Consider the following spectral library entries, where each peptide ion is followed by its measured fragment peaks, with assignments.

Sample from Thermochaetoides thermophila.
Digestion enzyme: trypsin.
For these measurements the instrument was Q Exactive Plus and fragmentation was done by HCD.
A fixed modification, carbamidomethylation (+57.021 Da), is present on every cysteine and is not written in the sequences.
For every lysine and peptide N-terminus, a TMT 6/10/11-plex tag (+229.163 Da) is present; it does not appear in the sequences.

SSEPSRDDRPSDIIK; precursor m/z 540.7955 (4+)
110.071   96
120.081   95
173.470   96
175.119   86
230.170   193 [whole tag]
248.180   94
249.624   71
345.196   73
361.183   104
365.717   91
376.275   539 [y1]
404.234   78 [b2]
420.543   86 [b9^3]
447.311   61
473.255   100
489.359   360 [y2]
490.277   80
494.748   179 [b7^2]
496.253   84
498.241   256
505.280   149 [a3]
513.732   69
518.350   82
520.247   782 [b12^3]
525.956   82
529.332   117 [y7^2]
533.276   700 [b3]
533.544   77
534.580   77
534.915   99
536.294   216 [p-H2O^4]
536.544   180 [p-NH3^4]
537.630   89
543.302   1000 [y12^3]
544.296   138
552.261   114 [b8^2]
565.298   91
586.844   209 [y8^2]
587.297   133
601.974   59
602.443   460 [y3]
611.324   162
621.798   171 [b9-NH3^2]
633.378   67
643.362   125
644.359   136 [y9^2]
644.674   73
663.012   91
668.020   110
668.351   421
678.350   61
730.429   156
747.327   57
757.413   91 [y11-NH3^2]
758.395   81
762.849   68
771.354   462 [b12-NH3^2]
771.421   79
805.939   80 [y12-NH3^2]
827.897   113 [b13-NH3^2]
861.370   102
872.460   70
901.555   91 [y6]
1008.442   56
Certainty: 99%